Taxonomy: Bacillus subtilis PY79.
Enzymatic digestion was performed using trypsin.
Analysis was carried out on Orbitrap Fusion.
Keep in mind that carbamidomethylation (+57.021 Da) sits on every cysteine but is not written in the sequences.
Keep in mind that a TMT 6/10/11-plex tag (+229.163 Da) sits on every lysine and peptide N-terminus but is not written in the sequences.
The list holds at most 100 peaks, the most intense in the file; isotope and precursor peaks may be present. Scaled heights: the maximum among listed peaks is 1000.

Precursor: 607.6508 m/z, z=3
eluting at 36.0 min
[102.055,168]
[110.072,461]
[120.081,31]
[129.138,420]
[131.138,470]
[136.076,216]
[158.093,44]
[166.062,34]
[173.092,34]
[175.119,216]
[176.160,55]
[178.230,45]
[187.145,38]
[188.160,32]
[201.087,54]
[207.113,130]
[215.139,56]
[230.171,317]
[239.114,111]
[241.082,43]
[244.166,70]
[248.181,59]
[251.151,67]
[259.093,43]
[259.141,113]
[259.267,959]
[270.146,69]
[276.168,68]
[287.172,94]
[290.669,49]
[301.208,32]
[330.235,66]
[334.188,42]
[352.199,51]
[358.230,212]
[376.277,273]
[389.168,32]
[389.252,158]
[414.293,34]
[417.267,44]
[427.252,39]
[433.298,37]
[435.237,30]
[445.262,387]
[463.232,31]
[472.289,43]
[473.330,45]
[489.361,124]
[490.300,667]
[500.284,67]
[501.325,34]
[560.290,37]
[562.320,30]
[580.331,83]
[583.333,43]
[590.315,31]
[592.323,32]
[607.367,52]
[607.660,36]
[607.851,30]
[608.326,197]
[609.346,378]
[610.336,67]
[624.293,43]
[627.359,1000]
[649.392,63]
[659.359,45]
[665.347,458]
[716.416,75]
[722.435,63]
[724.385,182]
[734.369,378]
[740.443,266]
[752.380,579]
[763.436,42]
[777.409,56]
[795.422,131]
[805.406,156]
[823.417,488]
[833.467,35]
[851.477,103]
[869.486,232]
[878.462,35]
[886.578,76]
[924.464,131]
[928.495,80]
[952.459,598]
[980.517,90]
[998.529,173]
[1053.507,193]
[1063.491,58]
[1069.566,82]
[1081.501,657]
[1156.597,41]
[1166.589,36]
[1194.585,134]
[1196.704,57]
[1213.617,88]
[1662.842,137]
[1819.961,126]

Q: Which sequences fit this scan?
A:
#1 QSYGSAEEIHTITR | 99%

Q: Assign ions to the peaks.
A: 627.359 is y5 | 490.300 is y4 | 1081.501 is b8 | 952.459 is b7 | 752.380 is b5 | 823.417 is b6 | 131.138 is tag reporter | 110.072 is imm. H | 665.347 is b4 | 129.138 is tag reporter | 445.262 is b2 | 734.369 is b5-H2O | 609.346 is y5-H2O | 230.171 is whole tag | 740.443 is y6 | 869.486 is y7 | 136.076 is imm. Y | 175.119 is y1 | 358.230 is b1 | 1053.507 is a8 | 724.385 is a5 | 998.529 is y8 | 102.055 is imm. E | 389.252 is y3 | 805.406 is b6-H2O | 1194.585 is b9 | 924.464 is a7 | 795.422 is a6 | 259.141 is y2-NH3 | 239.114 is int. HT | 851.477 is y7-H2O | 980.517 is y8-H2O | 1213.617 is y11 | 580.331 is a3 | 1069.566 is y9 | 276.168 is y2 | 251.151 is int. IH | 610.336 is y5-NH3 | 330.235 is a1 | 722.435 is y6-H2O | 1063.491 is b8-H2O | 215.139 is int. TI | 201.087 is int. AE | 352.199 is int. IHT | 158.093 is y1-NH3 | 417.267 is a2 | 472.289 is y4-H2O | 241.082 is int. EE-H2O | 259.093 is int. EE | 334.188 is int. IHT-H2O | 1156.597 is y10 | 427.252 is b2-H2O | 187.145 is int. TI-CO | 1166.589 is a9 | 173.092 is int. AE-CO | 590.315 is b3-H2O

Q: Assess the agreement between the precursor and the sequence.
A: Theoretical m/z 607.6495; mass error +2.1 ppm.

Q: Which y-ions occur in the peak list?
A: y1, y2, y3, y4, y5, y6, y7, y8, y9, y10 and y11.